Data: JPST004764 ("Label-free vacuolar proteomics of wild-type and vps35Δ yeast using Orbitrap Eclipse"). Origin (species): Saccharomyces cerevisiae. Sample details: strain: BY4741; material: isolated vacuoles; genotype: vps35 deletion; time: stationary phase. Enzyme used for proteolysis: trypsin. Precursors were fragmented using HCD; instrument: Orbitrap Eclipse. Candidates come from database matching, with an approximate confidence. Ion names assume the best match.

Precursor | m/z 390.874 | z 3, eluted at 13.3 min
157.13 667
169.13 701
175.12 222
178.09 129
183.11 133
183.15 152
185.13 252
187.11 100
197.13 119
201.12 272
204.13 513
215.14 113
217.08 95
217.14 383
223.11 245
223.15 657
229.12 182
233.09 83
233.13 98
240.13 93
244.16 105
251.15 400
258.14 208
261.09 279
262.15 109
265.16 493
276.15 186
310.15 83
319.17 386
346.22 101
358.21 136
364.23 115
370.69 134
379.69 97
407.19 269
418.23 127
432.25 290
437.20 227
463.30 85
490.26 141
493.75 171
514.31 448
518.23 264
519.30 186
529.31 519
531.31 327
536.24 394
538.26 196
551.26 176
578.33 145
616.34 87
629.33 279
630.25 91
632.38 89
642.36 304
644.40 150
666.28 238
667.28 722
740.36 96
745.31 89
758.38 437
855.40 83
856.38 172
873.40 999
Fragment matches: a2 = 157.13 | b2 = 185.13 | y2 = 244.16 | y6-H2O 2+ = 370.69 | y6 2+ = 379.69 | y7 2+ = 437.20 | y8 2+ = 493.75 | y4 = 514.31 | y5 = 629.33 | y6-H2O = 740.36 | y6 = 758.38 | y7-H2O = 855.40 | y7-NH3 = 856.38 | y7 = 873.40
Candidates:
1. LALDEDNRPK, firm
Modifications: none
Molecular formula: C49H83N15O18
Monoisotopic mass: 1169.6041 Da
Explained intensity: 26%
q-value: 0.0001
Protein: Oxysterol-binding protein homolog 1 (SWH1, P35845)
Protein positions: 788-797
Precursor neutral mass: 1169.600 Da
Further peaks fit a co-eluting peptide: HIIVDGK (2+, m/z 391.23): y2 = 204.13 | b2 = 251.15 | b3 = 364.23 | y4 = 418.23 | b4 = 463.30 | y5 = 531.31 | b5 = 578.33 | y6 = 644.40